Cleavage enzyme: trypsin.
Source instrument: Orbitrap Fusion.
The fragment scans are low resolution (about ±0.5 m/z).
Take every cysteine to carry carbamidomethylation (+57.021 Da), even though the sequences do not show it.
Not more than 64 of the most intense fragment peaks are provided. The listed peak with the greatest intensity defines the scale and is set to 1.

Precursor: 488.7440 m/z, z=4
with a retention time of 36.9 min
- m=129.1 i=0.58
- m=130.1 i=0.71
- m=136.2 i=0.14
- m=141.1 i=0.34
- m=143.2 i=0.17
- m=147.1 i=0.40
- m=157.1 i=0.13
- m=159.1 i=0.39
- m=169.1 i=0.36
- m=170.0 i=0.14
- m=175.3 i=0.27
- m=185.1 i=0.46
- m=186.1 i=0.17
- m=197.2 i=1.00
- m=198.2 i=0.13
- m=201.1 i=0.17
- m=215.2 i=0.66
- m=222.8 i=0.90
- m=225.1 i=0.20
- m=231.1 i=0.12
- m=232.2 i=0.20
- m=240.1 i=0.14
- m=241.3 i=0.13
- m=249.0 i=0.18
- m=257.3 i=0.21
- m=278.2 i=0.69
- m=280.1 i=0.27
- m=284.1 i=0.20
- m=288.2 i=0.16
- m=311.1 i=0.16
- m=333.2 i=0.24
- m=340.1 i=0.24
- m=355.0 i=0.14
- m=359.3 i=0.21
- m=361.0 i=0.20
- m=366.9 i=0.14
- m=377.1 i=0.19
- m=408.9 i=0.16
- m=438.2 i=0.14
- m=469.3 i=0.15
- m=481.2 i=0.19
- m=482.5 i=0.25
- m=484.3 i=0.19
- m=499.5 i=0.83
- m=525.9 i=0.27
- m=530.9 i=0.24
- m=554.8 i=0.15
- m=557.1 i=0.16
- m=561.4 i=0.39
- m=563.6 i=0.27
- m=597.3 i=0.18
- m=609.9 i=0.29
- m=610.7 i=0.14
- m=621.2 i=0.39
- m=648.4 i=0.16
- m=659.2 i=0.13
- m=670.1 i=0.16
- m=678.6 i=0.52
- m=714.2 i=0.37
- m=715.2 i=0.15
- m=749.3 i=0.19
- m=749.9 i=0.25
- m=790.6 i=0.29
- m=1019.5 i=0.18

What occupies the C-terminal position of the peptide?
Lysine, symbol K.

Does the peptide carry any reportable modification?
None to report.

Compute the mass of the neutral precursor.
1950.947 Da, which is the difference m/z − 1.00728 multiplied by 4.

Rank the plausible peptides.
{"EIDPAANEDVRVEHVMK": "99%"}

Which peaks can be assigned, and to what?
499.5 (y8^2); 278.2 (y2); 215.2 (a2); 129.1 (y1-18); 678.6 (y11^2); 147.1 (y1); 621.2 (y10^2); 714.2 (y12^2); 340.1 (b3-18); 359.3 (y3-18); 225.1 (b2-18); 377.1 (y3); 749.3 (y13^2); 484.3 (precursor-18^4); 597.3 (b6); 557.1 (y9^2); 469.3 (b9-18^2)

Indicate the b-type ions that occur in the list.
b6.

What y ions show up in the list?
y1, y2, y3, y8, y9, y10, y11, y12 and y13.

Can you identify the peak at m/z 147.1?
The ion observed at m/z 147.1 is y1. It represents the last residue (K), charge 1+.